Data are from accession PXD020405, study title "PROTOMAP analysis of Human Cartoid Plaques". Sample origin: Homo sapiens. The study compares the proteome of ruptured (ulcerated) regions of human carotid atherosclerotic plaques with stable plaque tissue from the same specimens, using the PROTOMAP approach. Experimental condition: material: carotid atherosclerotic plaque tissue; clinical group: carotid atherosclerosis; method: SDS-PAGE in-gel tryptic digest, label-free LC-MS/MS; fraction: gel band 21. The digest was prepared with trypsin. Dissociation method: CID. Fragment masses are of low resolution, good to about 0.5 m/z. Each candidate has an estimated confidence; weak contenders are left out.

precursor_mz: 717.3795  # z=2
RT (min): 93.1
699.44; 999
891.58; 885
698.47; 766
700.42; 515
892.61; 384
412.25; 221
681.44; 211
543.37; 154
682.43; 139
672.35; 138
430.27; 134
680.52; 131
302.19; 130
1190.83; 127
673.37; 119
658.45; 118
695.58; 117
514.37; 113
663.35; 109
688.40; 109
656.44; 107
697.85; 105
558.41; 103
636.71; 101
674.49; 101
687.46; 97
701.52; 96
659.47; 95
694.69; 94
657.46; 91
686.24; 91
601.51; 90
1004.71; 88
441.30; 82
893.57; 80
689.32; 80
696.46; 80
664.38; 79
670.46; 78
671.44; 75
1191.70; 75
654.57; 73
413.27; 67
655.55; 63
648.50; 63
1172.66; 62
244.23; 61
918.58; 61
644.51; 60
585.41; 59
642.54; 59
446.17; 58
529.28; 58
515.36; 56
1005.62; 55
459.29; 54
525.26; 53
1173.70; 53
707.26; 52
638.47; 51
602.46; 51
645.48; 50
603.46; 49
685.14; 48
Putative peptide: (fo)-LC(cam)QIPVHGASVPK
P(correct): 80%
Peak annotations: 244.23 -> y2 | 302.19 -> b2 | 412.25 -> b3-18 | 430.27 -> b3 or y4 | 525.26 -> b4-18 | 543.37 -> b4 | 558.41 -> y6 | 695.58 -> y7 | 891.58 -> y9 | 892.61 -> y9+i | 1004.71 -> y10 | 1005.62 -> y10+i | 1172.66 -> b11-18